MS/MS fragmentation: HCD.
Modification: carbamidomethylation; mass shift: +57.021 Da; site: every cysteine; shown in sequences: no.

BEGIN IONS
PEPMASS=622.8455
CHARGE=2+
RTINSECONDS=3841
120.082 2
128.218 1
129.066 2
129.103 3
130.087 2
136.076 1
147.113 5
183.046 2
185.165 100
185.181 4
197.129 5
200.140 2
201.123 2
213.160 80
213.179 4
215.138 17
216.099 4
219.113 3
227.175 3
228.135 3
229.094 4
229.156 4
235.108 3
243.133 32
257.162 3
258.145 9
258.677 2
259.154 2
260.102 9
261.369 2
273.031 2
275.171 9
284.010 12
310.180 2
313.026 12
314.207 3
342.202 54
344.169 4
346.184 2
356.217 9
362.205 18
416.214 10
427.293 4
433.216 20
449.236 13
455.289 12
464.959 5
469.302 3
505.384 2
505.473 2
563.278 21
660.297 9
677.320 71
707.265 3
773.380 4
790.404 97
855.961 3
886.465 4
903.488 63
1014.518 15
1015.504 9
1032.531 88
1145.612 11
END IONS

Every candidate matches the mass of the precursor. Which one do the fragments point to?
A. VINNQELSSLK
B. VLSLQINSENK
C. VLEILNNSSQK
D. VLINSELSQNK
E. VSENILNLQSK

C
Ion matches (b and y): 4 for A, 4 for B, 13 for C, 4 for D and 3 for E.

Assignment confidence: confident, 99%
Annotation: 129.103 y1-H2O | 130.087 y1-NH3 | 147.113 y1 | 185.165 a2 | 200.140 int. LN-CO | 213.160 b2 | 215.138 int. LE-CO | 216.099 int. SQ | 227.175 int. IL | 228.135 int. LN | 229.094 int. NN | 243.133 int. LE | 257.162 y2-H2O | 258.145 y2-NH3 | 275.171 y2 | 314.207 a3 | 342.202 b3 | 356.217 int. LEI | 362.205 y3 | 427.293 a4 | 449.236 y4 | 455.289 b4 | 469.302 int. LEIL | 563.278 y5 | 660.297 y6-NH3 | 677.320 y6 | 773.380 y7-NH3 | 790.404 y7 | 886.465 y8-NH3 | 903.488 y8 | 1014.518 y9-H2O | 1015.504 y9-NH3 | 1032.531 y9 | 1145.612 y10